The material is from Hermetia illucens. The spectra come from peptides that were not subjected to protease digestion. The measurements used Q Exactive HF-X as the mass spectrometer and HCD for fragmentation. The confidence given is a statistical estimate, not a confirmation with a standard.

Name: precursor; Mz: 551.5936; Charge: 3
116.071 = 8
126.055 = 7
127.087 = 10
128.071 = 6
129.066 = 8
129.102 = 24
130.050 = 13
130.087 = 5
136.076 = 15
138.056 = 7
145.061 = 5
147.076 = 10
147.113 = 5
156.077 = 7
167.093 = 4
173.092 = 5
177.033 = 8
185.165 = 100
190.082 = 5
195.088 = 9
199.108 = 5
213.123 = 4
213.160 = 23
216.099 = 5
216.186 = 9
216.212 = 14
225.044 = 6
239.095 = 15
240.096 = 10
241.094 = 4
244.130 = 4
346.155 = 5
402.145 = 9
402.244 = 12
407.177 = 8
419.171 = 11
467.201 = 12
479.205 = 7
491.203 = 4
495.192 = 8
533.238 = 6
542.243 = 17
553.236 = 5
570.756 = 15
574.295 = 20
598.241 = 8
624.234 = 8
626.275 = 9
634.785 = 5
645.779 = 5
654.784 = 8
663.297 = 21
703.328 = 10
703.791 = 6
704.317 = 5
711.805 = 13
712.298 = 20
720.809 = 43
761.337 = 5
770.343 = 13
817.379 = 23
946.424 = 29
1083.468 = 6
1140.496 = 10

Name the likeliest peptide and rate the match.
LVDGQGHENEGDRVQ [99%]

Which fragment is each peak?
129.066: y1-H2O; 130.050: y1-NH3; 147.076: y1; 167.093: int GH-CO; 185.165: a2; 195.088: int GH; 213.160: b2; 402.244: y3; 533.238: y9-H2O++; 542.243: y9++; 570.756: y10++; 574.295: y5; 634.785: y11++; 654.784: y12-NH3++; 663.297: y12++; 704.317: b13++; 711.805: y13-H2O++; 712.298: y13-NH3++; 720.809: y13++; 761.337: y14-H2O++; 770.343: y14++; 817.379: y7; 946.424: y8; 1140.496: y10

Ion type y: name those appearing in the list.
y1, y3, y5, y7, y8, y9, y10, y11, y12, y13 and y14.